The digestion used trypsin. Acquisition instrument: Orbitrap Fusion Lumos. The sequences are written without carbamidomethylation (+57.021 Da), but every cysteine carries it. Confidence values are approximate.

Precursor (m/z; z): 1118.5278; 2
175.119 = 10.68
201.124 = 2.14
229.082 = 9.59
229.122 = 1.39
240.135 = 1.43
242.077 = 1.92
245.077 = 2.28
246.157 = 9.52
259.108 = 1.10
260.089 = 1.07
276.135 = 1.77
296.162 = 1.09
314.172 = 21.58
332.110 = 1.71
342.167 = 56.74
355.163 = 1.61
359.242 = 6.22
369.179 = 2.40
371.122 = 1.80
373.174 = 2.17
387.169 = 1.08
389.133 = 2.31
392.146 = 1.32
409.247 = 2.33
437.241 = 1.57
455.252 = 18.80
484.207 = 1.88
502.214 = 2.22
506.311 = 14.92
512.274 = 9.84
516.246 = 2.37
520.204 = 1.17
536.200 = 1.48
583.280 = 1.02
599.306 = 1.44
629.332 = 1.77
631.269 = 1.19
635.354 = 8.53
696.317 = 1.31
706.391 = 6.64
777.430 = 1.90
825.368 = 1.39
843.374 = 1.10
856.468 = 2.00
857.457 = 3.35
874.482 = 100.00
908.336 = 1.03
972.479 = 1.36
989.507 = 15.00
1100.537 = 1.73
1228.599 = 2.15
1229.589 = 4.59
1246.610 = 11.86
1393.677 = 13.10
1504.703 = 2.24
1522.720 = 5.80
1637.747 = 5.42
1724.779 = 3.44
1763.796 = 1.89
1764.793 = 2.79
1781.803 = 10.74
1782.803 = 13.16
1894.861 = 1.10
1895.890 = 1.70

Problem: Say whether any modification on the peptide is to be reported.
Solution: Yes, the peptide is modified: acetylation on the N-terminus.

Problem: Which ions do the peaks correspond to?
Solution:
m/z 175.119: y1
m/z 229.082: b2
m/z 240.135: int(PAA)
m/z 242.077: int(GSD-H2O)
m/z 245.077: int(DE)
m/z 246.157: y2
m/z 260.089: int(GSD)
m/z 276.135: int(FQ)
m/z 314.172: a3
m/z 332.110: int(SDE)
m/z 342.167: b3
m/z 355.163: int(DPAA)
m/z 359.242: y3
m/z 369.179: int(PAAE)
m/z 373.174: int(LGSD)
m/z 389.133: int(GSDE)
m/z 392.146: int(DEF)
m/z 437.241: b4-H2O
m/z 455.252: b4
m/z 506.311: y4
m/z 512.274: b5
m/z 516.246: int(PAAEF)
m/z 520.204: int(DEFQ)
m/z 599.306: b6
m/z 629.332: int(PAAEFL)
m/z 635.354: y5
m/z 696.317: b7-H2O
m/z 706.391: y6
m/z 777.430: y7
m/z 825.368: b8-H2O
m/z 843.374: b8
m/z 856.468: y8-H2O
m/z 857.457: y8-NH3
m/z 874.482: y8
m/z 972.479: y9-NH3
m/z 989.507: y9
m/z 1100.537: y10-H2O
m/z 1228.599: y11-H2O
m/z 1229.589: y11-NH3
m/z 1246.610: y11
m/z 1393.677: y12
m/z 1504.703: y13-H2O
m/z 1522.720: y13
m/z 1637.747: y14
m/z 1724.779: y15
m/z 1763.796: y16-H2O
m/z 1764.793: y16-H2O 13C
m/z 1781.803: y16
m/z 1782.803: y16 13C

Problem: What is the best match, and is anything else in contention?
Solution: (ac)-ADLLGSDEFQEDPAAEFLAR
Estimated confidence: 99%

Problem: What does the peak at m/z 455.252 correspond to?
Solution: It is b4 at m/z 455.252: the first 4 residues (ADLL), charge 1+.

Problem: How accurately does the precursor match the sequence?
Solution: Theory gives m/z 1118.5239; the error is then +3.5 ppm.

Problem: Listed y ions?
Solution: y1, y2, y3, y4, y5, y6, y7, y8, y9, y11, y12, y13, y14, y15 and y16.